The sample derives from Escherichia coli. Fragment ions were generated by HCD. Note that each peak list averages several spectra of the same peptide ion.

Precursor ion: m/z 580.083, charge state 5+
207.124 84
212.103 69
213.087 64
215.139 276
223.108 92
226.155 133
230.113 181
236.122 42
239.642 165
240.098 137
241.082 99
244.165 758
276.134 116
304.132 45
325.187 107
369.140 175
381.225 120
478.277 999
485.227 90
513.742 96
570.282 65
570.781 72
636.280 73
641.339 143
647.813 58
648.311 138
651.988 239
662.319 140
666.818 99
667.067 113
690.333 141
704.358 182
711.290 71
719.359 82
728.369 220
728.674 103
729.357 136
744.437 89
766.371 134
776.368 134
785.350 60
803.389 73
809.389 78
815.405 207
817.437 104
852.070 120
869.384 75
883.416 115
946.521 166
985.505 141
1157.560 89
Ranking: {"LTQEQLDN(deam)FRQEVHGN(deam)GLSSYPHPK": "99%"}
Formula: C126H190N36O43
Monoisotopic mass: 2895.3787 Da
Bonds covered: 15 of 24
Protein: Pyruvate dehydrogenase E1 component (aceE, P0AFG8)
Species: Escherichia coli
Assigned peaks: 244.165 y2+, 381.225 y3+, 478.277 y4+, 239.642 y4++, 641.339 y5+, 728.369 y6+, 815.405 y7+, 985.505 y9+, 1157.560 y11+, 647.813 y12++, 651.988 y17+++, 690.333 y18+++, 728.674 y19+++, 766.371 y20+++, 852.070 y22+++, 215.139 b2+, 226.155 y2-H2O+, 570.282 y11-H2O++, 325.187 b3-H2O+, 212.103 int(TQ-H2O), 230.113 int(TQ), 570.781 y11-H2O++ 13C